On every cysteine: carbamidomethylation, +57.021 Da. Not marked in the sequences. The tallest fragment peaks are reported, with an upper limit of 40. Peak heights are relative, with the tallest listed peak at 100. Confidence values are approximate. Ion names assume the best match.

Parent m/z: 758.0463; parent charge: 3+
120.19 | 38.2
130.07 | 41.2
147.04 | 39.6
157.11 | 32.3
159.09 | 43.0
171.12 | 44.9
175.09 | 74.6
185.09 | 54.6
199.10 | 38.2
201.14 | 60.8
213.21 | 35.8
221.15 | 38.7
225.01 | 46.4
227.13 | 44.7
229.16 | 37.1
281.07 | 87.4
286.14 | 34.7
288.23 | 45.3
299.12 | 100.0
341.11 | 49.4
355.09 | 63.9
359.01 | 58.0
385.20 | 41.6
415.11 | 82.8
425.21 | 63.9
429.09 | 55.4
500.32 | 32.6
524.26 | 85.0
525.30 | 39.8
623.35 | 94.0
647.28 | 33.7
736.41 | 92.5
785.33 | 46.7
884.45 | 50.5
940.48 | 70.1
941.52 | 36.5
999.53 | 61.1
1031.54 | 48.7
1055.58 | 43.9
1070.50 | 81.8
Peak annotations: {"623.35": "y5", "736.41": "y6", "524.26": "y4", "1070.50": "b10", "175.09": "y1", "940.48": "y8", "425.21": "y3", "999.53": "b9", "884.45": "b8", "785.33": "b7", "1055.58": "y9", "525.30": "y4+i", "120.19": "immonium F", "941.52": "y8+i", "500.32": "b9^2", "157.11": "y1-H2O"}
Match: DDVRLDAVDAFDGFLVVSYR (high, 99%)
Mods: none
Molecular formula: C102H154N26O33
Error: -0.0 ppm
Backbone bonds with an ion: 11 of 19
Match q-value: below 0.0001
Protein match: Protease 2 (MSMEG_5839, A0R4H9)
Neutral mass: 2271.117 Da
Residues whose order the peaks leave open: D1-A7, G13-F14, S18-Y19

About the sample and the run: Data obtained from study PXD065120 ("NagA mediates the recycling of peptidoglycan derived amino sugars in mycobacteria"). Sample from Mycolicibacterium smegmatis. Sample details: material: whole cells; medium: Middlebrook 7H9; time: mid-exponential phase (OD600 0.8); genotype: wild type. Proteolysis: trypsin. Spectra from Orbitrap Fusion. Fragment m/z values are accurate only to about 0.5.